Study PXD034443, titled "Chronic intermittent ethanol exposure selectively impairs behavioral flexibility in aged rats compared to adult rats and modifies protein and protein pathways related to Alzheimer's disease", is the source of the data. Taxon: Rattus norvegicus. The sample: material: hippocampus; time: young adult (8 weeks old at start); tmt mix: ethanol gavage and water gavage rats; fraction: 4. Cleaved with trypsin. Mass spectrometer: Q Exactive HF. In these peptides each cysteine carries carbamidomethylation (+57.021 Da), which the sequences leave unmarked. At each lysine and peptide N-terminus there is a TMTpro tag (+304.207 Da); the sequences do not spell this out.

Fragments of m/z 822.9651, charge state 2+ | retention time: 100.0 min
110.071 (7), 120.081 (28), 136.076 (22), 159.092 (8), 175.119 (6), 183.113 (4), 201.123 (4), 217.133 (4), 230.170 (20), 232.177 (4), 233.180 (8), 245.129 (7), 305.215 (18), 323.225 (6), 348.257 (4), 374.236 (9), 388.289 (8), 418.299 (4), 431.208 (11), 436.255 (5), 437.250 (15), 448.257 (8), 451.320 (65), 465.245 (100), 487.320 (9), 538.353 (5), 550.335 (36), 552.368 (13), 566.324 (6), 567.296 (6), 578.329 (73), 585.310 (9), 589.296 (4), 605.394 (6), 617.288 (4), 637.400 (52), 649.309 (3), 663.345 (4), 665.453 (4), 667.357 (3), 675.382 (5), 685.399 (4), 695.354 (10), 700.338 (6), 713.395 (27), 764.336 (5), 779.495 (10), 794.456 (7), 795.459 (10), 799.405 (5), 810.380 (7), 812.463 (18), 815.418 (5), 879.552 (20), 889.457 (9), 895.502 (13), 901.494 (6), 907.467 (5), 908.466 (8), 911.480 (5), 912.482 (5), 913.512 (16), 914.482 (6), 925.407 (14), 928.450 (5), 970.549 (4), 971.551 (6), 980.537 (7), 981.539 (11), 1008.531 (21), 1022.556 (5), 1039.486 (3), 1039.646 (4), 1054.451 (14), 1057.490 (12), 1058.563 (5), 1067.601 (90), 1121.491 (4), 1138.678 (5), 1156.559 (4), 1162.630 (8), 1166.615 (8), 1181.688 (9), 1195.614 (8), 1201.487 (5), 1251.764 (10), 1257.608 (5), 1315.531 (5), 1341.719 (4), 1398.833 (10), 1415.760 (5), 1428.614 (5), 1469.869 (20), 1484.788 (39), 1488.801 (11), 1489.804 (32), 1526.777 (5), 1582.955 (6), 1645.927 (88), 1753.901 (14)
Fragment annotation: imm. F (120.08) | imm. W (159.09) | cleaved tag (305.22) | int PFW (431.21) | a1 (437.25) | y1 (451.32) | b1 (465.25) | a2 (550.34) | b2 (578.33) | int PFWW (617.29) | y2 (637.40) | b3 (675.38) | y4 (970.55) | a5 (980.54) | b5 (1008.53) | y5 (1067.60)
Match: CIPFWWK
Reliability: 85%
Mods: only the fixed ones; Precursor error: +0.8 ppm; Intensity explained: 40%; Cleavages seen: 5 of 6; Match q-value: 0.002; Residues whose order the peaks leave open: F4-W5